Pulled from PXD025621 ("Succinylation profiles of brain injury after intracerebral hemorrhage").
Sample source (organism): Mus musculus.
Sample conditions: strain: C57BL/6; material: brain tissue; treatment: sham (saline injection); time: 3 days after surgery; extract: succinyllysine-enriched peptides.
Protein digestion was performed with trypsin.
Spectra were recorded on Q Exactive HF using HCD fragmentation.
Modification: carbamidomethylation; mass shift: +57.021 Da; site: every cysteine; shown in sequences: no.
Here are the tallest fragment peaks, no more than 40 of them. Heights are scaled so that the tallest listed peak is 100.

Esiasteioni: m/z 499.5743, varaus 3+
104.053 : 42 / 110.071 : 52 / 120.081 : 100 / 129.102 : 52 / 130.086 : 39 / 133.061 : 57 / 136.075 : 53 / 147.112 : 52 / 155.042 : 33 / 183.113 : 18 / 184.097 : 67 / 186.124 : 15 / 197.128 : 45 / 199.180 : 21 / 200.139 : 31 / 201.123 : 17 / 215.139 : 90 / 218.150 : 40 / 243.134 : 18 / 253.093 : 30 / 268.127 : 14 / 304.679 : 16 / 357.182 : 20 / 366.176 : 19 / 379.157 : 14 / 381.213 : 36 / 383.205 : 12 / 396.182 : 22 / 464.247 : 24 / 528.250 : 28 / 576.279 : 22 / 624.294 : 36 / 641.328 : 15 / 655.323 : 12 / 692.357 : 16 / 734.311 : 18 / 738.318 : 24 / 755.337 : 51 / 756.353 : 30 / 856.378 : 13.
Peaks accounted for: M immonium (104.05); H immonium (110.07); F immonium (120.08); y1-H2O (129.10); y1-NH3 (130.09); Y immonium (136.08); y1 (147.11); y2-H2O (200.14); a2 (201.12); y2 (218.15); internal DH (253.09); b3 (366.18); y3 (381.21); y4-CH4SO (464.25); y4 (528.25); b4-H2O (576.28); y5-NH3 (624.29); y5 (641.33); y6-CH4SO (692.36); y6 (756.35); b6 (856.38)
Top candidate: LDHK[Succinyl]FDLM[Oxidation]YAK (99%)
Mods: succinylation on K4 and oxidation on M8
Chemical formula: C68H101N15O21S
Precursor error: -0.4 ppm
Intensity explained: 57%
Cleavages seen: 7 of 10
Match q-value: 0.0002
Neutral mass: 1495.701 Da
Residues the ladder does not order: L1-H3, K4-F5